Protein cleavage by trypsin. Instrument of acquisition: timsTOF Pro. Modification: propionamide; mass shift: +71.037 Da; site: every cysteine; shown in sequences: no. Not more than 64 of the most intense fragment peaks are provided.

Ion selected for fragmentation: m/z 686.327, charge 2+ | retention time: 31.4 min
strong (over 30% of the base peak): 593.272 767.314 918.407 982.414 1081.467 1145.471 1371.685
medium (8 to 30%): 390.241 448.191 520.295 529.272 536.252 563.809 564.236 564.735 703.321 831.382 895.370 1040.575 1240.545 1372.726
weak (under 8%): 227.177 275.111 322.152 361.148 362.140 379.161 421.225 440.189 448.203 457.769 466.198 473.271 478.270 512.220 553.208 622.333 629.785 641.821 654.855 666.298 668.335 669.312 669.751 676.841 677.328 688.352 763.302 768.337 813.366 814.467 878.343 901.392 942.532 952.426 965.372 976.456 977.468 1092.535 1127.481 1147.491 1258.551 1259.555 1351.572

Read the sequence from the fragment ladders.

Precursor at m/z 686.327 and 2+, hence neutral mass 1370.639 Da.

y ladder, read from the C-terminal end, beginning with water plus a proton (19.018):
y2 322.152: +303.134 = a gap consistent with M(+15.99) + R
y3 421.225: +99.073 = V
y4 536.252: +115.027 = D
y5 593.272: +57.020 = G
y6 767.314: +174.042 = C(+71.04)
y7 895.370: +128.056 = Q
y8 982.414: +87.044 = S
y9 1145.471: +163.057 = Y
y10 1258.551: +113.080 = L/I
Beyond the last y ion, up to the whole peptide (MH+): 113.10 = L/I

The b series goes from the N-terminus, and its starting value is a proton (1.007):
b2 227.177: +226.170 = possibly L/I + L/I
b3 390.241: +163.064 = Y

Reading, N- to C-terminus: LLYSQCGDV{303.134} (unresolved stretches are given as masses). I and L are not distinguished.

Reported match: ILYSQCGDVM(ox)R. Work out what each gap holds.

303.134: M(ox)R, 303.137 by calculation
The whole peptide comes to 1370.632 Da, against 1370.639 measured.

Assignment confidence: 0.99
What each peak is:
1145.47  y9
982.41  y8
767.31  y6
593.27  y5
918.41  y8-CH4SO
895.37  y7
703.32  y6-CH4SO
831.38  y7-CH4SO
564.74  y9-NH3++
529.27  y5-CH4SO
448.19  y7++
564.24  y9-H2O++
536.25  y4
390.24  b3
1240.55  y10-H2O
421.23  y3
878.34  y7-NH3
227.18  b2
553.21  internal YSQC
677.33  precursor-H2O++
629.79  y10++
1127.48  y9-H2O
362.14  internal DVM(ox)
322.15  y2
965.37  y8-NH3
379.16  internal YSQ
1258.55  y10